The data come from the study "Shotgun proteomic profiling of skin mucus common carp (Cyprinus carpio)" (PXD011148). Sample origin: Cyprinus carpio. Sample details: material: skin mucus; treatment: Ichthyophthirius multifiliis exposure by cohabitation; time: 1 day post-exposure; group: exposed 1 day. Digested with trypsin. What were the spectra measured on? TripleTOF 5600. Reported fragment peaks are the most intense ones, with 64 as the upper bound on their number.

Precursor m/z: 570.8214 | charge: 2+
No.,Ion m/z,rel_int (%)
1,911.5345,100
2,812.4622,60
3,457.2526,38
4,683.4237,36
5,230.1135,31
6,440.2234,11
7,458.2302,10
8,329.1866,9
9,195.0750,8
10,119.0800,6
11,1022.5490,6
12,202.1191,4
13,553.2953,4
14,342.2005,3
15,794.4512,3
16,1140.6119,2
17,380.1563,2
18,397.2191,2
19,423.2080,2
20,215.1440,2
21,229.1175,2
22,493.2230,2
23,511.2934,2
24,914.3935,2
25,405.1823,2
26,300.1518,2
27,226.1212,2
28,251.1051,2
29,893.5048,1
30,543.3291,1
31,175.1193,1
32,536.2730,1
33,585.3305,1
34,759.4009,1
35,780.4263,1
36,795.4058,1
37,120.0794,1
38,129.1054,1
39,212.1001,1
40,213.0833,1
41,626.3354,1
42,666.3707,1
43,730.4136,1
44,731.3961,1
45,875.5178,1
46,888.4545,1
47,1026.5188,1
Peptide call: TQVEILPQGR 99%
Mods: none | Chemical formula: C49H85N15O16 | Mass error: -1.4 ppm | Observed mass: 1139.628 Da
Ion assignments: y1 (175.1193), a2 (202.1191), b2-H2O (212.1001), b2-NH3 (213.0833), internal-PQ (226.1212), internal-VE (229.1175), b2 (230.1135), b3 (329.1866), internal-VEI (342.2005), y4-NH3 (440.2234), y4 (457.2526), b4 (458.2302), y9-H2O^2 (511.2934), b5-H2O (553.2953), y6 (683.4237), y7-H2O (794.4512), y7 (812.4622), y8 (911.5345), y9-NH3 (1022.5490)